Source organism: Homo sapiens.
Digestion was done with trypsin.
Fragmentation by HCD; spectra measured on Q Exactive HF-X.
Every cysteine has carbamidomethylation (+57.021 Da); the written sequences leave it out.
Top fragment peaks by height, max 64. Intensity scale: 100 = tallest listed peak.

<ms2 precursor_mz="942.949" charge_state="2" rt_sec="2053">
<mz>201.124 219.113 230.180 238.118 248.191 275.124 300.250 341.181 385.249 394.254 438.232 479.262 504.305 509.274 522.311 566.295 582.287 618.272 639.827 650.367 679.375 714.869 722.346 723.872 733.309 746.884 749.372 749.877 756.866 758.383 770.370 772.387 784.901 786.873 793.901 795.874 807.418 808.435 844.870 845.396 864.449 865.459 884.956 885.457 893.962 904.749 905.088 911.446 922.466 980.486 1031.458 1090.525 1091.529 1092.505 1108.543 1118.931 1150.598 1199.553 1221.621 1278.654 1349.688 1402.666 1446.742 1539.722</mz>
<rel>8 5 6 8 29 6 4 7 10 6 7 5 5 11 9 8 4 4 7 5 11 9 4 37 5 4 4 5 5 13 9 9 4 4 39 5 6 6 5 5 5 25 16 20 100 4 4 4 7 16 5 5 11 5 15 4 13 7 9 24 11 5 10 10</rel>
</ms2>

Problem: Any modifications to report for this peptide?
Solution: Yes - phosphorylation on S4 and a SILAC label on K18.

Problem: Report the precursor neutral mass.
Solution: Mass (neutral) 1883.883 Da, computed as (m/z − 1.00728) × 2.

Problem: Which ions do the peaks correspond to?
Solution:
- 201.124: b2
- 230.180: y2-H2O
- 248.191: y2
- 275.124: HH internal
- 341.181: b4-H3PO4
- 385.249: y3
- 438.232: b5-H3PO4
- 509.274: b6-H3PO4
- 522.311: y4
- 566.295: b7-H3PO4
- 582.287: PAGLQD internal
- 639.827: y12++
- 650.367: y5
- 679.375: b8-H3PO4
- 714.869: y14-H2O++
- 723.872: y14++
- 758.383: y15-H3PO4++
- 770.370: b16-H3PO4++
- 793.901: y16-H3PO4++
- 808.435: y7
- 865.459: y8
- 893.962: parent-H3PO4++
- 922.466: b10-H3PO4
- 980.486: y9
- 1090.525: y10-H2O
- 1108.543: y10
- 1221.621: y11
- 1278.654: y12
- 1349.688: y13
- 1402.666: b15-H3PO4
- 1446.742: y14
- 1539.722: b16-H3PO4

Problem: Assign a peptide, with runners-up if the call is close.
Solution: SLAS[+79.9663]PAGLQDGSAQHHPK[+4.0251]
Certainty: 99%

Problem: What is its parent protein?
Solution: BLOC-3 complex member HPS4 (HPS4, Q9NQG7), residues 269 to 286.

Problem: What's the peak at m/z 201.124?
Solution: The m/z 201.124 peak is b2, meaning the first 2 residues (SL), charge 1+.

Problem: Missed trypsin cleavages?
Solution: No, none.